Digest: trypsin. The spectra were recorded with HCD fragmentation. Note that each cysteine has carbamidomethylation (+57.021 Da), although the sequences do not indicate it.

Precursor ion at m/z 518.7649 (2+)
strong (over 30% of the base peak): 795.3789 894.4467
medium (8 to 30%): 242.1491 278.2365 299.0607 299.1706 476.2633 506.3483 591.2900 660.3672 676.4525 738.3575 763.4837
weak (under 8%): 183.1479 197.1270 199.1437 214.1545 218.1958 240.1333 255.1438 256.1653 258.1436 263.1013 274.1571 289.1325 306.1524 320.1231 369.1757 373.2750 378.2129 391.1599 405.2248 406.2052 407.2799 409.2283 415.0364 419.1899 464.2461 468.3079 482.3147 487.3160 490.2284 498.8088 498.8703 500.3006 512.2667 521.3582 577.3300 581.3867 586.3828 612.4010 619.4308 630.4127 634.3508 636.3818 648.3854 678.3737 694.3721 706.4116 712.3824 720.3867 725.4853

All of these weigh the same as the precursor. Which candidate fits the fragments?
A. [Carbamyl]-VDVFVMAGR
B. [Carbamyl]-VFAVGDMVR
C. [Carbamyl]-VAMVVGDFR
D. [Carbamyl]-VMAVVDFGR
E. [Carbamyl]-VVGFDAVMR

Selected: E, [Carbamyl]-VVGFDAVMR. b and y ions with a match: 1 for A, 2 for B, 1 for C, 1 for D and 8 for E.

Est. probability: 99%
Peak identities: {"405.2248": "y(3)", "476.2633": "y(4)", "591.2900": "y(5)", "738.3575": "y(6)", "795.3789": "y(7)", "894.4467": "y(8)", "242.1491": "b(2)", "299.1706": "b(3)", "289.1325": "y(2)-NH3", "214.1545": "a(2)", "263.1013": "int. FD", "320.1231": "int. GFD", "391.1599": "int. GFDA", "419.1899": "int. VGFD"}